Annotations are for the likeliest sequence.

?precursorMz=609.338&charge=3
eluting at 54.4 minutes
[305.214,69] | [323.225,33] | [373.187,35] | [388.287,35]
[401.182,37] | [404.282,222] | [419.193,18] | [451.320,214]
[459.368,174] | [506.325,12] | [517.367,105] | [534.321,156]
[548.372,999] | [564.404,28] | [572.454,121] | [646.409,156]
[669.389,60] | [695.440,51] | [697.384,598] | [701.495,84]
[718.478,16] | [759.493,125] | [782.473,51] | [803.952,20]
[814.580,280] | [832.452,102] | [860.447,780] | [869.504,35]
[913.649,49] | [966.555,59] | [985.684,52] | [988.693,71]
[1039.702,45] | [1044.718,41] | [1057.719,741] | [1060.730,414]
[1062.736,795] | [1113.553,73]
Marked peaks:
y2: 548.372
b5: 860.447
b4: 697.384
y1: 451.320
b3: 534.321
a5: 832.452
b8-H2O: 1113.553
tag ion: 305.214
a4: 669.389
y6: 966.555
y4: 782.473
y3: 695.440
y5: 869.504
int(PSSF): 419.193
a3: 506.325
Call: [TMTpro]-ASAYYPSSFPK[TMTpro] - 0.99
Formula: C74[13C]14H130N14[15N]4O23 | Intensity explained: 47% | Protein's organism: Homo sapiens | Order not shown by the fragments: A1-A3

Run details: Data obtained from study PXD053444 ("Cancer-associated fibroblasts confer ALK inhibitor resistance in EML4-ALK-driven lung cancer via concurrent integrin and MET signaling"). The biological material was derived from Homo sapiens. Sample details: run type: fraction series; extract: whole proteome (no phospho-enrichment); tmt channels: vehicle (DMSO) or ALK inhibitor (AL1), monoculture or coculture with fibroblasts, 4 replicates each; fraction: 21. Digestion was done with trypsin. Mass spectrometer used: Q Exactive.